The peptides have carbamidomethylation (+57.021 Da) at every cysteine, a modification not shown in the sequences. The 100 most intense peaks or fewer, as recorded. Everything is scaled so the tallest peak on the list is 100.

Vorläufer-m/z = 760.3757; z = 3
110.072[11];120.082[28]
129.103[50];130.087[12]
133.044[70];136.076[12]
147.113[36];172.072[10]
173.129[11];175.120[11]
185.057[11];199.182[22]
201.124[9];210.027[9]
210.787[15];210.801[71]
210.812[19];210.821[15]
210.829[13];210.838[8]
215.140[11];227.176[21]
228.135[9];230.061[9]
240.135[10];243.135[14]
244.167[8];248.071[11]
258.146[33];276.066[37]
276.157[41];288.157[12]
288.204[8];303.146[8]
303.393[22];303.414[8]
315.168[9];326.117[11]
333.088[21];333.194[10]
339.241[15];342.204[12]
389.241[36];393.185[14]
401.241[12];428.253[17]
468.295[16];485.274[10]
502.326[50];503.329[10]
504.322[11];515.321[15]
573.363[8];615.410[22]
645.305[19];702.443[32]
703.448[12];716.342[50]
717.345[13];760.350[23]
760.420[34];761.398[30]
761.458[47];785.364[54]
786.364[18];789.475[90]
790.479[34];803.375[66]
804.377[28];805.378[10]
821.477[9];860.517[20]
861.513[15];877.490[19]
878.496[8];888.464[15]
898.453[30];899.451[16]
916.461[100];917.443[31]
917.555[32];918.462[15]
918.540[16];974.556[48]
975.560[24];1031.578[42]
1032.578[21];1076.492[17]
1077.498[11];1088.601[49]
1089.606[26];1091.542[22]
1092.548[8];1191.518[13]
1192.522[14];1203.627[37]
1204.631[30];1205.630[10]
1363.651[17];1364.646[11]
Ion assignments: y1 = 147.113 | y2 = 276.157 | y3 = 389.241 | y4 = 502.326 | y5 = 615.410 | y6 = 702.443 | y7 = 789.475 | y8 = 860.517 | y10 = 974.556 | y11 = 1031.578 | y12 = 1088.601 | y13 = 1203.627 | y14 = 1363.651 | b3 = 315.168 | b4 = 428.253 | b5 = 485.274 | b6 = 645.305 | b7 = 716.342 | b8 = 803.375 | b9 = 916.461 | b10 = 1076.492 | b11 = 1191.518 | y1-H2O = 129.103 | y1-NH3 = 130.087 | y2-H2O = 258.146 | b8-H2O = 785.364 | b8-H2O²⁺ = 393.185 | b9-H2O = 898.453 | a9 = 888.464 | internal-GGG = 172.072 | internal-SI-CO = 173.129 | internal-IL-CO = 199.182 | internal-SI = 201.124 | internal-EL-CO = 215.140 | internal-IL = 227.176 | internal-EL = 243.135 | internal-CN(+0.98)-CO = 248.071 | internal-CN(+0.98) = 276.066 | internal-SSI = 288.157 | internal-CN(+0.98)G = 333.088 | internal-SSIL = 401.241 | imm C(cam) = 133.044 | y4 M+1 = 503.329 | y6 M+1 = 703.448 | b7 M+1 = 717.345 | b8-H2O M+1 = 786.364 | y7 M+1 = 790.479 | b8 M+1 = 804.377 | b8 M+2 = 805.378 | y8 M+1 = 861.513 | b9-H2O M+1 = 899.451 | y10 M+1 = 975.560 | y11 M+1 = 1032.578 | b10 M+1 = 1077.498 | y12 M+1 = 1089.606 | b11 M+1 = 1192.522 | y13 M+1 = 1204.631 | y13 M+2 = 1205.630 | y14 M+1 = 1364.646
Proposed sequence: KGELGCASICN(+0.98)GGGGASSILIEK
Reliability: near certain, 99%
Mods: deamidation on N11; Elemental formula: C93H159N27O35S2; Precursor error: +5.2 ppm; Explained intensity: 69%; Bonds covered: 19 of 22; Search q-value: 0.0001; Taxon: Drosophila melanogaster; Precursor neutral mass: 2278.105 Da; Stretches of unproven order: K1-E3

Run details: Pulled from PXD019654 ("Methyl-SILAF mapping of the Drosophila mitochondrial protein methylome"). In terms of species, the sample is from Drosophila melanogaster. Larvae grown on holidic food with light or isotope-labelled serine; total larval proteins reduced, alkylated, trypsin-digested, desalted on C18; LC-MS/MS on Q Exactive HF. Proteins were digested with trypsin. Precursor fragmentation: HCD.